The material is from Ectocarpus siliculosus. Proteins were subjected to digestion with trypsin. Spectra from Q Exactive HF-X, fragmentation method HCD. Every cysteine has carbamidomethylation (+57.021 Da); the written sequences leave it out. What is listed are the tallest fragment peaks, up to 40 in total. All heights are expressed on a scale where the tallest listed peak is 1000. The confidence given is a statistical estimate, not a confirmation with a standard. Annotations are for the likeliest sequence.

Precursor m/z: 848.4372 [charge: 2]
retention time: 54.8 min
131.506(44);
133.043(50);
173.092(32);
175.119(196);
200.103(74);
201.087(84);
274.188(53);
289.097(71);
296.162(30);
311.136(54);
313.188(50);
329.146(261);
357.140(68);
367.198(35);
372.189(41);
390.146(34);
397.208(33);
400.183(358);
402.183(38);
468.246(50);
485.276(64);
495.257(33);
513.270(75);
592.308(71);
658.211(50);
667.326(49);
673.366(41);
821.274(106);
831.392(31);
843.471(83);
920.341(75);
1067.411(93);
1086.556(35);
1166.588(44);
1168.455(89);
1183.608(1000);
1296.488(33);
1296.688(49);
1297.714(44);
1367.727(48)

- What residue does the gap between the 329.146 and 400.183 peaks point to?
  Observed 71.037, residue mass 71.037, matched to alanine (A).

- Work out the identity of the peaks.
  1183.608 y10; 400.183 b4; 329.146 b3; 175.119 y1; 201.087 b2; 843.471 y7; 513.270 b5; 200.103 int QA; 592.308 y10++; 485.276 a5; 311.136 b3-H2O; 313.188 int QAL; 1296.688 y11; 1367.727 y12; 1166.588 y10-NH3; 673.366 y5; 372.189 a4; 1086.556 y9; 495.257 b5-H2O; 173.092 a2

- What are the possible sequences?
  #1 AEQALPNEGIQQLER - 0.99

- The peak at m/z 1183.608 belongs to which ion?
  At m/z 1183.608 the ion is y10, which denotes the last 10 residues (PNEGIQQLER), charge 1+.

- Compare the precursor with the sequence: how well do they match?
  The deviation from the calculated m/z of 848.4367 is +0.6 ppm.